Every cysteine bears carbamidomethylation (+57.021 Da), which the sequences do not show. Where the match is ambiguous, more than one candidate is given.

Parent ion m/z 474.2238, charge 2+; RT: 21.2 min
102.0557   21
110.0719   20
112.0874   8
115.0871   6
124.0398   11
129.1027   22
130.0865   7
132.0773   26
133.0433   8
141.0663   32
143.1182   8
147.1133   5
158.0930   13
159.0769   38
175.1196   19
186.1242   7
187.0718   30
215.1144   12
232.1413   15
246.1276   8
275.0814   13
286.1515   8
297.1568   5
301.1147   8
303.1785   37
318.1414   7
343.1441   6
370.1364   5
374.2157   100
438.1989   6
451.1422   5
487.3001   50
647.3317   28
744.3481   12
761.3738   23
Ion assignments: 175.1196 y1 +R, 232.1413 y2 +G, 303.1785 y3 +A, 374.2157 y4 +A, 487.3001 y5 +I, 647.3317 y6 +C, 761.3738 y7 +N, 187.0718 b2 +GE, 301.1147 b3 +N, 158.0930 y1-NH3, 215.1144 y2-NH3, 286.1515 y3-NH3, 744.3481 y7-NH3, 159.0769 a2, 275.0814 internal NC, 102.0557 imm E, 112.0874 imm R-NH3, 133.0433 imm C(cam)
Best match: GENCIAAGR
Estimated confidence: 99%
Chemical formula: C36H62N14O14S; Calculated mass: 946.4291 Da; Precursor error: +4.2 ppm; Share of listed intensity explained: 71%; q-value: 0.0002; Observed mass: 946.433 Da

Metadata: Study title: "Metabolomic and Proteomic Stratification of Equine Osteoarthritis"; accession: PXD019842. Species of origin: Equus caballus. Recorded for this sample: material: synovial fluid; extract: ProteoMiner depleted. Digest: trypsin. Run on Q Exactive.